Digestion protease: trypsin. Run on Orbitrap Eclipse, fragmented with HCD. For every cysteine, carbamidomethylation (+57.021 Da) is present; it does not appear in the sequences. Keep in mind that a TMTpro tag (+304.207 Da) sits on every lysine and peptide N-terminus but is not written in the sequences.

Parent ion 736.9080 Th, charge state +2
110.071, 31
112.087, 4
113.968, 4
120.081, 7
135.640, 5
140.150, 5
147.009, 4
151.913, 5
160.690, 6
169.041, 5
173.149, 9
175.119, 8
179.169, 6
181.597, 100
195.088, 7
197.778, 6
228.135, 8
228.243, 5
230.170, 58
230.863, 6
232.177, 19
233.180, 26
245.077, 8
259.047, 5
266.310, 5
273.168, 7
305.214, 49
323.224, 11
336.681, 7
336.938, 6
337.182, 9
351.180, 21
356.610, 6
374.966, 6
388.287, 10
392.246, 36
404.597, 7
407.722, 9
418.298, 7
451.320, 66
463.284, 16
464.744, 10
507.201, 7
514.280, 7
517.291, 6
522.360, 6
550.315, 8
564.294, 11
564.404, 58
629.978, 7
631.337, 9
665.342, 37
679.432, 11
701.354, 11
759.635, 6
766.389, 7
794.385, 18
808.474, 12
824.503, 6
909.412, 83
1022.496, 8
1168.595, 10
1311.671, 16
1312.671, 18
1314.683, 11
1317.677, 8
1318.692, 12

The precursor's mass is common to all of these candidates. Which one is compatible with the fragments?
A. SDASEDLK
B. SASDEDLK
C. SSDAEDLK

B
Ion types: b and y; matched: 9 for A, 11 for B and 9 for C.

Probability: 99%
Fragment annotation: [(451.32, "y1"), (564.40, "y2"), (679.43, "y3"), (808.47, "y4"), (392.25, "b1"), (463.28, "b2"), (550.32, "b3"), (665.34, "b4"), (794.39, "b5"), (909.41, "b6"), (1022.50, "b7"), (766.39, "a5"), (305.21, "whole tag")]